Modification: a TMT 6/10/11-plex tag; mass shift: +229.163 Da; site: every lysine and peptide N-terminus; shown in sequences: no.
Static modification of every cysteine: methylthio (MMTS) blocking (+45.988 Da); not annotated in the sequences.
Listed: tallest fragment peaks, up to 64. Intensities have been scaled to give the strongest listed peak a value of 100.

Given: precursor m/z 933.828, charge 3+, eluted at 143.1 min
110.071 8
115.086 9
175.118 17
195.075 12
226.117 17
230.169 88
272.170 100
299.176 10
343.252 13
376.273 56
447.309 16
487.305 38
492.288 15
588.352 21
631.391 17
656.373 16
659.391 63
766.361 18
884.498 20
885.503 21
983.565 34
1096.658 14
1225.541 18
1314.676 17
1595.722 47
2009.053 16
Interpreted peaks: 226.117 = internal-PQ | 230.169 = cleaved tag | 343.252 = b1 | 376.273 = y1 | 447.309 = y2 | 487.305 = b3 | 588.352 = b4 | 631.391 = a5 | 659.391 = b5 | 884.498 = b7 | 885.503 = b7 isotope | 983.565 = b8 | 1096.658 = b9 | 1314.676 = y10
Top hit: LGSTAPQVLNTSSPAQQAENEAK
How sure: probable
Modifications: only the fixed ones
Calculated monoisotopic mass: 2798.4816 Da
Explained intensity: 60%
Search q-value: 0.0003
Residues whose order the peaks leave open: G2-S3, P6-Q7, N10-S13, P14-E21

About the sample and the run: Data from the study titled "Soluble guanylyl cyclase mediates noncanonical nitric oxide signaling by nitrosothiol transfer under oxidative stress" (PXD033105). Species in the dataset: Mus musculus and Rattus norvegicus. Protease: trypsin. Tandem mass spectra were obtained on Q Exactive HF.